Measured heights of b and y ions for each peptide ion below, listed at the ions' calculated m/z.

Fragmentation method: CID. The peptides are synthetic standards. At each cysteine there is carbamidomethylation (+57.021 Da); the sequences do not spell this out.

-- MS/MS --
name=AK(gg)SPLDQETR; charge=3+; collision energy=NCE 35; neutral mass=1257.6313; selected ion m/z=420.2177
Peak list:
175.119(80) = y1
203.108(20) = y3 2+
249.637(80) = b4 2+
267.138(330) = y4 2+
276.167(420) = y2
306.179(450) = b5 2+
314.182(360) = b2
324.651(700) = y5 2+
363.693(1000) = b6 2+
381.193(20) = y6 2+
401.214(330) = b3
405.209(630) = y3
427.722(140) = b7 2+
429.719(120) = y7 2+
473.235(350) = y8 2+
492.243(340) = b8 2+
498.267(110) = b4
533.268(600) = y4
542.767(60) = b9 2+
594.304(50) = y9 2+
611.351(480) = b5
648.295(550) = y5
726.378(190) = b6

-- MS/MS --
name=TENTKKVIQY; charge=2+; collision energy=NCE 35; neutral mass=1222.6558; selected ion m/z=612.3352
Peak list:
182.081(10) = y1
231.098(260) = b2
287.645(10) = b5 2+
310.140(270) = y2
325.697(40) = y5 2+
345.140(70) = b3
389.745(50) = y6 2+
401.227(10) = b7 2+
423.224(110) = y3
440.269(60) = y7 2+
446.188(150) = b4
457.769(60) = b8 2+
497.290(1000) = y8 2+
522.292(570) = y4
561.811(40) = y9 2+
574.283(110) = b5
650.387(250) = y5
702.378(110) = b6
778.482(210) = y6
801.446(300) = b7
879.530(300) = y7
914.531(830) = b8
993.573(210) = y8
1042.589(30) = b9

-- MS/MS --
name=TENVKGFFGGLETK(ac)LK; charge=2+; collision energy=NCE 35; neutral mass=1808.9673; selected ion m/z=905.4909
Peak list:
345.140(90) = b3
430.302(30) = y3
444.209(100) = b4
531.350(100) = y4
572.304(20) = b5
629.325(40) = b6
660.393(60) = y5
683.890(210) = y12 2+
733.424(80) = y13 2+
773.477(30) = y6
776.394(110) = b7
790.446(230) = y14 2+
830.498(90) = y7
832.438(20) = b15 2+
854.967(20) = y15 2+
887.520(340) = y8
923.462(50) = b8
980.484(30) = b9
1034.588(340) = y9
1037.505(10) = b10
1150.589(30) = b11
1181.656(170) = y10
1238.678(1000) = y11
1279.632(60) = b12
1366.773(260) = y12
1380.679(30) = b13
1465.841(20) = y13
1550.785(30) = b14
1663.869(30) = b15

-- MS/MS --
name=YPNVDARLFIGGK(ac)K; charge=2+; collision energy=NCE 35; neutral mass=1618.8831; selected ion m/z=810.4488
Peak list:
261.123(60) = b2
317.218(60) = y2
374.240(70) = y3
375.166(60) = b3
408.704(10) = b7 2+
431.261(400) = y4
474.235(60) = b4
516.322(100) = y9 2+
544.345(220) = y5
573.835(40) = y10 2+
589.262(340) = b5
623.369(40) = y11 2+
623.833(50) = b11 2+
660.299(30) = b6
680.391(180) = y12 2+
691.414(120) = y6
728.917(1000) = y13 2+
737.396(170) = b13 2+
804.498(70) = y7
816.400(60) = b7
929.484(120) = b8
960.599(80) = y8
1031.636(690) = y9
1076.552(250) = b9
1146.663(340) = y10
1189.636(500) = b10
1245.731(90) = y11
1246.658(200) = b11
1303.679(100) = b12
1359.774(120) = y12
1456.827(20) = y13
1473.785(140) = b13

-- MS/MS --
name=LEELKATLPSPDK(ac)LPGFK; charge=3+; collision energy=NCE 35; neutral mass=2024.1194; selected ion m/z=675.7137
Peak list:
243.134(50) = b2
372.177(30) = b3
448.255(210) = y4
449.766(20) = b8 2+
472.266(580) = y8 2+
485.261(40) = b4
498.292(40) = b9 2+
541.808(100) = b10 2+
561.340(40) = y5
564.308(1000) = y10 2+
590.335(10) = b11 2+
613.356(30) = b5
620.850(140) = y11 2+
647.848(20) = b12 2+
684.393(10) = b6
706.893(20) = y13 2+
731.445(20) = y6
732.901(30) = b13 2+
770.940(30) = y14 2+
785.440(100) = b7
789.443(110) = b14 2+
827.482(50) = y15 2+
846.472(40) = y7
892.004(280) = y16 2+
898.524(620) = b8
940.014(40) = b17 2+
943.525(180) = y8
956.525(30) = y17 2+
1030.557(50) = y9
1082.609(170) = b10
1127.609(40) = y10

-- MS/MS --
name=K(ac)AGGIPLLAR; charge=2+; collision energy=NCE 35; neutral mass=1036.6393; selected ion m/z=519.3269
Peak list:
175.119(10) = y1
242.150(150) = b2
246.156(60) = y2
283.668(30) = b6 2+
299.171(80) = b3
356.193(60) = b4
359.240(30) = y3
434.274(20) = y9 2+
469.277(540) = b5
472.324(10) = y4
569.377(1000) = y5
679.414(20) = b7
682.461(60) = y6
739.482(70) = y7
792.498(60) = b8
796.504(660) = y8
863.535(30) = b9
867.541(60) = y9

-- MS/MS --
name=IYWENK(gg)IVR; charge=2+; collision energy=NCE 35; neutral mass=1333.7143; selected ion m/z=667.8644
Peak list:
274.187(90) = y2
277.155(70) = b2
387.271(110) = y3
463.234(50) = b3
474.732(10) = b6 2+
529.791(1000) = y7 2+
531.274(20) = b7 2+
580.809(20) = b8 2+
592.277(70) = b4
611.322(330) = y8 2+
629.409(110) = y4
706.320(20) = b5
743.452(250) = y5
872.495(280) = y6
948.457(60) = b6
1058.574(380) = y7
1061.542(80) = b7
1160.610(120) = b8
1221.637(10) = y8

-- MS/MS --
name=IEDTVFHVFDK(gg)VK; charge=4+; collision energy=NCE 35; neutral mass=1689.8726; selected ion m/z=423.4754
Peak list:
147.113(90) = y1
243.134(390) = b2
244.663(50) = y3 2+
246.181(160) = y2
302.177(20) = y4 2+
329.519(40) = y7 3+
358.161(50) = b3
375.711(60) = y5 2+
378.542(50) = y8 3+
411.564(60) = y9 3+
445.247(120) = y10 3+
459.209(200) = b4
471.240(70) = b8 2+
482.574(140) = b11 3+
483.589(440) = y11 3+
488.319(110) = y3
493.775(150) = y7 2+
515.596(300) = b12 3+
526.603(940) = y12 3+
544.774(40) = b9 2+
558.277(70) = b5
567.309(1000) = y8 2+
602.288(110) = b10 2+
603.346(120) = y4
616.843(860) = y9 2+
667.367(40) = y10 2+
723.357(60) = b11 2+
724.880(20) = y11 2+
750.414(60) = y5
849.483(40) = y6

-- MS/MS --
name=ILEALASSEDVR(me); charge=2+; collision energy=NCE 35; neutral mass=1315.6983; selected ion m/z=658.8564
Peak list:
189.135(20) = y1
227.175(70) = b2
288.203(170) = y2
356.218(70) = b3
403.230(90) = y3
427.255(230) = b4
445.733(20) = y8 2+
481.251(10) = y9 2+
532.273(240) = y4
540.339(440) = b5
545.772(110) = y10 2+
602.314(60) = y11 2+
611.376(610) = b6
619.305(450) = y5
698.408(170) = b7
706.337(940) = y6
777.374(1000) = y7
785.440(90) = b8
890.458(280) = y8
914.483(50) = b9
961.495(180) = y9
1029.510(150) = b10
1090.537(200) = y10
1128.578(130) = b11

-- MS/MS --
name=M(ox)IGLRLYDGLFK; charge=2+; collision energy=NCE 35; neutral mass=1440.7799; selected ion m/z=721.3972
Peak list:
261.127(30) = b2
294.181(200) = y2
318.148(20) = b3
407.265(30) = y3
432.244(10) = b7 2+
464.287(930) = y4
506.285(10) = y8 2+
518.268(60) = b9 2+
574.810(60) = b10 2+
579.314(60) = y5
587.333(50) = b5
591.338(110) = y10 2+
647.880(50) = y11 2+
648.344(60) = b11 2+
700.417(130) = b6
742.377(50) = y6
855.461(60) = y7
863.481(70) = b7
978.508(1000) = b8
1011.562(60) = y8
1035.529(90) = b9
1148.613(370) = b10
1181.668(50) = y10
1295.682(260) = b11